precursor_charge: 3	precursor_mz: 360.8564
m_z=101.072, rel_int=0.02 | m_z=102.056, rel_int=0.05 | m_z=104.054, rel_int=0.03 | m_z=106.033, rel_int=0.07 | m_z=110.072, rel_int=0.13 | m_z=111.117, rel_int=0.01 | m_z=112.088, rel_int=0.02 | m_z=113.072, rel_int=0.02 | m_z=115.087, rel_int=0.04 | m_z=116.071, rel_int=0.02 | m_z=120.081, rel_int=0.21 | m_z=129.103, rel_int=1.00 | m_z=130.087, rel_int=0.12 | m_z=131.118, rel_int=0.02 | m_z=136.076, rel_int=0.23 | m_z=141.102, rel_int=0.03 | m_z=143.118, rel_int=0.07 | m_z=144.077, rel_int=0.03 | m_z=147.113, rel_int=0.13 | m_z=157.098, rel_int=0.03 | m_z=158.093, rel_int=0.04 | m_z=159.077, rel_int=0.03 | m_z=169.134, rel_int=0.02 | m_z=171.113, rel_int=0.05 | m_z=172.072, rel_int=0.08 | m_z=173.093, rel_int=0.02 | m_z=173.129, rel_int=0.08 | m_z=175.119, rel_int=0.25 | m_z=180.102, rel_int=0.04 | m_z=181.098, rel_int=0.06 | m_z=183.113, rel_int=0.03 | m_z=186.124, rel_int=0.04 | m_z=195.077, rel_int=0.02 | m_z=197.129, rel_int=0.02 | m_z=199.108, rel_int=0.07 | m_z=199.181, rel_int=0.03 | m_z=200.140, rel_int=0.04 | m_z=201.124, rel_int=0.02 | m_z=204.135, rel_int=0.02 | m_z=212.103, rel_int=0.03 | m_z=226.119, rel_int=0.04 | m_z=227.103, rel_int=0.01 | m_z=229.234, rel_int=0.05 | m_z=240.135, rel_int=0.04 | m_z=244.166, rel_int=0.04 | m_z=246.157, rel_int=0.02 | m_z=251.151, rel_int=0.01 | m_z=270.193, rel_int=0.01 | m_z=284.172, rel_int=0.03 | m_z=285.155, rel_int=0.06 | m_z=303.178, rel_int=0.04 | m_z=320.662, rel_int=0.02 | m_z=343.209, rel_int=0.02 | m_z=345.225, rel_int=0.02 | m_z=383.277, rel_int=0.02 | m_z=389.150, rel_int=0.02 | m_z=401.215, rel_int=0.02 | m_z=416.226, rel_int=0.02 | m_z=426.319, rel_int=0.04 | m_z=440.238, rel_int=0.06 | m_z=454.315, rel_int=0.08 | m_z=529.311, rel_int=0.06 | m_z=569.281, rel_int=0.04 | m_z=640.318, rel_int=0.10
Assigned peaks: imm. Q at 101.072; imm. E at 102.056; imm. H at 110.072; imm. R-NH3 at 112.088; a2 at 129.103; internal-GL-CO at 143.118; internal-NG-CO at 144.077; b2 at 157.098; y1-NH3 at 158.093; internal-GL at 171.113; internal-NG at 172.072; y1 at 175.119; internal-NGL at 285.155; y2 at 303.178; y5++ at 320.662; y3 at 440.238; y4 at 569.281; y5 at 640.318
ID: GVNGLAEHQR
Certainty: 99%
Runners-up: none
Modifications: none | Error: +0.2 ppm | Intensity explained: 50% | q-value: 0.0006 | Taxon: Mus musculus | Neutral mass: 1079.547 Da

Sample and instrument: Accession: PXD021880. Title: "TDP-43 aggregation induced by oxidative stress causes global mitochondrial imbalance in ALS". The material is from Mus musculus. The protease here was trypsin. Instrument for these spectra: Q Exactive HF. The software merged each recognised isotope cluster into one peak at charge 1.